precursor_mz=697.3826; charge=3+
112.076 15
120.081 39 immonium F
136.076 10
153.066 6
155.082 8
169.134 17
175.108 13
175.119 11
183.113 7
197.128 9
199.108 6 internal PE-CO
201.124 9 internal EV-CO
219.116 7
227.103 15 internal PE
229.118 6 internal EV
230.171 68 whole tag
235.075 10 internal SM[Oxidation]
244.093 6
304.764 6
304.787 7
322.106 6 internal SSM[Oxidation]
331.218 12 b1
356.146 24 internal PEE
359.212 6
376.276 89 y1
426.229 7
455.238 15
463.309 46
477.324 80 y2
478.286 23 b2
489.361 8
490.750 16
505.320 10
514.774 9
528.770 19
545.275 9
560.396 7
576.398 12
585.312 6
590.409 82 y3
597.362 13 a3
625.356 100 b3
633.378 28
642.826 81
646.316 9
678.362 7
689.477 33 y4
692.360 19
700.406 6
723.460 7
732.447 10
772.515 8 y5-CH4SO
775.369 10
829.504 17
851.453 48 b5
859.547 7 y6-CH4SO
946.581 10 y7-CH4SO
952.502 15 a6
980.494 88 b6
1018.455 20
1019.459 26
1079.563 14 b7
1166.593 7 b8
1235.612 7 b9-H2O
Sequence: [TMT6plex]-TFFPEEVSSM[Oxidation]VLTK[TMT6plex] isolated at M+1
Posterior probability: 99%
Alternative assignments: none found
Mods: a TMT 6/10/11-plex tag on the N-terminus, oxidation on M10 and a TMT 6/10/11-plex tag on K14; Matched intensity: 61%; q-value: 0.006; From protein: Cytoplasmic heat shock 70 kDa protein (Q2N1C0); Location: 50-63; Precursor neutral mass: 2089.126 Da (M+1 peak); Residues the ladder does not order: P4-E5, S9-M10

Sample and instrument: The sample was obtained from Platynereis dumerilii. Sample conditions: material: head; time: immature; mixed in run: new moon and free-running full moon, immature heads. The protein sample was treated with trypsin for digestion. Peptides were fragmented with HCD and the spectra were recorded on Q Exactive.